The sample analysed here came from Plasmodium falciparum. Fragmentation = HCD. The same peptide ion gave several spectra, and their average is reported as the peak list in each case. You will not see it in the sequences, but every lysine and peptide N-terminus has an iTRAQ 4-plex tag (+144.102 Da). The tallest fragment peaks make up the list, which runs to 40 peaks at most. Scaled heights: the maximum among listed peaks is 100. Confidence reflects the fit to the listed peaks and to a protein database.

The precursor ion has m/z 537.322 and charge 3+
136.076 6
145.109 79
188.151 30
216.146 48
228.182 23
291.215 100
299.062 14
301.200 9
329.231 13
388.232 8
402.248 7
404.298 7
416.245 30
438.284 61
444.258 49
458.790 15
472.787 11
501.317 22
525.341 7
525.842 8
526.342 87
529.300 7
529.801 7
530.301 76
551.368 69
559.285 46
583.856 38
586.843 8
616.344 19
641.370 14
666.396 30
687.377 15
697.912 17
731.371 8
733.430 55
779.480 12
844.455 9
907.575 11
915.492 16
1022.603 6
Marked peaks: 291.215 y1 +K; 438.284 y2 +F; 551.368 y3 +L; 666.396 y4 +D; 779.480 y5 +I; 526.342 y6^2 +K; 583.856 y7^2 +D; 641.370 y8^2 +D; 697.912 y9^2 +I; 216.146 b1 +A; 329.231 b2 +I; 444.258 b3 +D; 559.285 b4 +D; 416.245 b5^2 +K; 472.787 b6^2 +I; 530.301 b7^2 +D; 586.843 b8^2 +L; 188.151 a1; 388.232 internal-DK; 501.317 internal-DKI; 616.344 internal-IDDK; 145.109 tag ion
Proposed peptide: AIDDKIDLFK (prob. 0.99)
Chemical formula: C66[13C]9H124N15[15N]3O20; Bonds covered: 9 of 9; Protein: Merozoite surface protein 1 (MSP1, Q8I0U8); Protein positions: 1547-1556; Protein's organism: Plasmodium falciparum